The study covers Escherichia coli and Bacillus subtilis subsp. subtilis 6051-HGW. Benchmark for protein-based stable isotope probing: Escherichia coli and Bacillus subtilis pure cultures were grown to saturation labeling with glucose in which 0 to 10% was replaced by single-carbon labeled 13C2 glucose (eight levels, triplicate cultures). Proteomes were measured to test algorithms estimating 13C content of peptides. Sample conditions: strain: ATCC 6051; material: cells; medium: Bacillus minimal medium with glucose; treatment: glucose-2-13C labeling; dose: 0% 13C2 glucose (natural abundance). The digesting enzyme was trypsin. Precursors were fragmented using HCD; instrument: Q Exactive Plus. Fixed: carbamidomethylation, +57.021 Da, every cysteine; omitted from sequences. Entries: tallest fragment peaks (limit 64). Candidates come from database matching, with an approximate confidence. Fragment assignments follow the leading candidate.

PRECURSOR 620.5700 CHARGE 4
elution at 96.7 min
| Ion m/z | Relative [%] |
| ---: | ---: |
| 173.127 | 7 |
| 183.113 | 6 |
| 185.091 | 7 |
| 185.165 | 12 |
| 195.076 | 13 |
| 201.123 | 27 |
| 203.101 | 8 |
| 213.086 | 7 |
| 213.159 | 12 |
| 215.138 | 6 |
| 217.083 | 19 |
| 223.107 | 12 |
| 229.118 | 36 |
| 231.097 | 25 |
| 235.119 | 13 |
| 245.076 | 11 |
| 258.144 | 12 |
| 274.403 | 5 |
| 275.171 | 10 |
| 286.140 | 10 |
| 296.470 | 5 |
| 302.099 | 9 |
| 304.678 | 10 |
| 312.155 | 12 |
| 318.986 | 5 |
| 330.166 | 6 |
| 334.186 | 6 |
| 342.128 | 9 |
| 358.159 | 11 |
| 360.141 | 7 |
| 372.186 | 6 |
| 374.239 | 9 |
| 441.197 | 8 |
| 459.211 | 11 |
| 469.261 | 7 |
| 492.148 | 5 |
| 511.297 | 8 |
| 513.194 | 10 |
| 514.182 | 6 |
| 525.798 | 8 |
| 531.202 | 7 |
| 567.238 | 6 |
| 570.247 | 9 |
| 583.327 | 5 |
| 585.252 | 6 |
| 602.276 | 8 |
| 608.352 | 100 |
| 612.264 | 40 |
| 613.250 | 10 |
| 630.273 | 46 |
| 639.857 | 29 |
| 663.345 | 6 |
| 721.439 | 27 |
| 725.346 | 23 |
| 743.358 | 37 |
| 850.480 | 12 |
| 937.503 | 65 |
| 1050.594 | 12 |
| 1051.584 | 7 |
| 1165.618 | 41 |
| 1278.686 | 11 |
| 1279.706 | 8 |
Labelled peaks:
- y2 +QK, 275.171
- y3 +V, 374.239
- y4 +H, 511.297
- y5 +P, 608.352
- y5++, 304.678
- y6 +L, 721.439
- y7 +E, 850.480
- y8 +S, 937.503
- y8++, 469.261
- y9 +L, 1050.594
- y9++, 525.798
- y10 +D, 1165.618
- y11 +I, 1278.686
- y11++, 639.857
- b5, 531.202
- b6 +V, 630.273
- b7 +I, 743.358
- y2-NH3, 258.144
- b2-NH3, 213.086
- b5-H2O, 513.194
- b5-NH3, 514.182
- b6-H2O, 612.264
- b6-NH3, 613.250
- b7-H2O, 725.346
- a6, 602.276
- int. LS-CO, 173.127
- int. LS-H2O, 183.113
- int. VI-CO, 185.165
- int. LS, 201.123
- int. ET-CO, 203.101
- int. VI, 213.159
- int. TD, 217.083
- int. VE, 229.118
- int. ET, 231.097
- int. PH, 235.119
- int. DE, 245.076
- int. EGV, 286.140
- int. DEG, 302.099
- int. VET-H2O, 312.155
- int. VET, 330.166
- int. PHV, 334.186
- int. ETE-H2O, 342.128
- int. EID, 358.159
- int. ETE, 360.141
- int. VETE, 459.211
Leading candidate: QTDEGVIVETEIDLSELPHVQK
Probability correct: 99%
Other contenders: none found
Elemental formula: C107H175N27O40
Monoisotopic mass: 2478.2490 Da
Share of listed intensity explained: 87%
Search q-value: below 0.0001
Protein's organism: Bacillus subtilis
Residues whose order the peaks leave open: Q1-G5, V8-E11, Q21-K22